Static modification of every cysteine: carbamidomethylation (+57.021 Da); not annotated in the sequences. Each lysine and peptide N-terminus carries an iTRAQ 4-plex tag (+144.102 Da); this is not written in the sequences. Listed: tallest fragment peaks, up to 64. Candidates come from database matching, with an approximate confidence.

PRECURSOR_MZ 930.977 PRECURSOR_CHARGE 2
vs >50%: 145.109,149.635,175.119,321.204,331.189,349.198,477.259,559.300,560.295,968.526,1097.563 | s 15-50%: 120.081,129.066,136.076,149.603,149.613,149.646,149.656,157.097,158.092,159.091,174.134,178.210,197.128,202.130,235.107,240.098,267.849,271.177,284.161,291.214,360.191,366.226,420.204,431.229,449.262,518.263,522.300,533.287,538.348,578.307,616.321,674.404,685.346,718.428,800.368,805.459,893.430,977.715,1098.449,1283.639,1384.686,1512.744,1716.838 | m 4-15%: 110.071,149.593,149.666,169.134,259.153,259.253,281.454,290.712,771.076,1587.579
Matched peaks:
ion	m/z
y1	175.119
y4	522.300
y6	718.428
y7	805.459
y8	968.526
y9	1097.563
y10	1283.639
y11	1384.686
y12	1512.744
b1	202.130
b2	349.198
b3	477.259
b4	578.307
b6	893.430
y1-NH3	158.092
y2-NH3	271.177
b2-H2O	331.189
b4-H2O	560.295
a1	174.134
a2	321.204
a3	449.262
internal PV-CO	169.134
internal PV	197.128
internal YA	235.107
internal SPV	284.161
internal PVY	360.191
internal PVYA	431.229
F immonium	120.081
Y immonium	136.076
W immonium	159.091
intact tag	145.109
Assignment: GFQTWEYSPVYAIR
Match confidence: 99%
PTMs: only the fixed ones
Chemical formula: C86[13C]3H125N20[15N]O23
Theoretical neutral mass: 1859.9328 Da
Bond coverage: 10 of 13
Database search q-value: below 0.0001
From protein: Alpha-1,2-mannosyltransferase ALG9 (Alg9, Q8VDI9)
Species: Mus musculus
Stretches of unproven order: P9-V10, Y11-I13

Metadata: Biological source: Mus musculus. Sample conditions: material: sperm; itraq mix: Cmtm4 knockout and wild type. Digest: trypsin. MS/MS acquired on Q Exactive.